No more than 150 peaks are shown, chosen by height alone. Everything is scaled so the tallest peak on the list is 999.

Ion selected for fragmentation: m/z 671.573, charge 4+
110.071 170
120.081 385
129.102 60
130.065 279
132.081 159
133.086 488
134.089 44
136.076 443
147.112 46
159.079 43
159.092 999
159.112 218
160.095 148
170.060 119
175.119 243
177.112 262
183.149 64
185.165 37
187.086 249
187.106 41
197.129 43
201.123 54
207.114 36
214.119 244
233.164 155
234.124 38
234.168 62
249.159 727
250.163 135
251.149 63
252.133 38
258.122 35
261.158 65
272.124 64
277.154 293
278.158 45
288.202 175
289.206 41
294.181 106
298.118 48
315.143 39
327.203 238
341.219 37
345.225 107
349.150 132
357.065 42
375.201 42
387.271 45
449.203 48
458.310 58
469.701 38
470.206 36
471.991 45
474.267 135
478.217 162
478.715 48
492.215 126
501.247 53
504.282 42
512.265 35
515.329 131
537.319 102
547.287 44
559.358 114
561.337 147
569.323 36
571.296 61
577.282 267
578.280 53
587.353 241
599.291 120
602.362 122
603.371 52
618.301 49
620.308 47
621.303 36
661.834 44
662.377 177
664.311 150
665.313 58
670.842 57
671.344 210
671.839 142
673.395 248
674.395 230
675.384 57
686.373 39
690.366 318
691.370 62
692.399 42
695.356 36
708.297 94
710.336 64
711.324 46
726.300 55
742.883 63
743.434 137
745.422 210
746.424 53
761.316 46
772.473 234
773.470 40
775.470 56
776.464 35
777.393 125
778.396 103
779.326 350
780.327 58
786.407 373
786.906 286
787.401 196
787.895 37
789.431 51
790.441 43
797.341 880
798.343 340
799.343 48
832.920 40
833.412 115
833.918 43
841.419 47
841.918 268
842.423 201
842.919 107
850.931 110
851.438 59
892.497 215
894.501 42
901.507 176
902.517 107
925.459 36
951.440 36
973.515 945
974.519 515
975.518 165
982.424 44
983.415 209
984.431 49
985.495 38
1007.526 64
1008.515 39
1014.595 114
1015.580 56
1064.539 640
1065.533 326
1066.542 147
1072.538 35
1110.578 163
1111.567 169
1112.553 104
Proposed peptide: SVGHTEDAWQSNFLHPVIYYYR at M+1
Probability: 85%
Competing matches: SVGHTEDAWQ[+0.9840]SNFLHPVIYYYR, probability 5%
A deamidated peptide is hard to tell from a heavier isotope of the unmodified one.
Chemical formula: C125H172N32O35
Calculated mass: 2681.2663 Da
Matched intensity: 41%
Bond coverage: 12 of 21
Protein: FAD-dependent oxidoreductase domain-containing protein 2 (FOXRED2, Q8IWF2)
Species: Homo sapiens
Stretches of unproven order: S1-V2, G3-D7, N12-L14, P16-V17
Fragment assignments, assuming the first: 110.071 [H immonium], 120.081 [F immonium], 136.076 [Y immonium], 159.092 [W immonium], 159.112 [a2], 160.095 [W immonium 13C], 175.119 [y1], 187.106 [b2], 349.150 [internal SNF], 375.201 [internal NFL], 492.215 [b9^2], 501.247 [y3], 512.265 [internal NFLH], 547.287 [y8-17^2], 664.311 [y4], 665.313 [y4 13C], 708.297 [b7-18], 726.300 [b7], 742.883 [y11^2], 777.393 [y5], 778.396 [y5 13C], 779.326 [b8-18], 780.327 [b8-18 13C], 786.407 [y12^2], 786.906 [y12^2 13C], 787.401 [y12^2 13C2], 797.341 [b8], 798.343 [b8 13C], 799.343 [b8 13C2], 841.419 [y13-18^2], 841.918 [y13-17^2], 842.423 [y13-17^2 13C], 842.919 [y13-17^2 13C2], 973.515 [y7], 974.519 [y7 13C], 975.518 [y7 13C2], 983.415 [b9], 1110.578 [y8]

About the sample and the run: Species: Homo sapiens. Protease for the digest: trypsin. The method of fragmentation was HCD.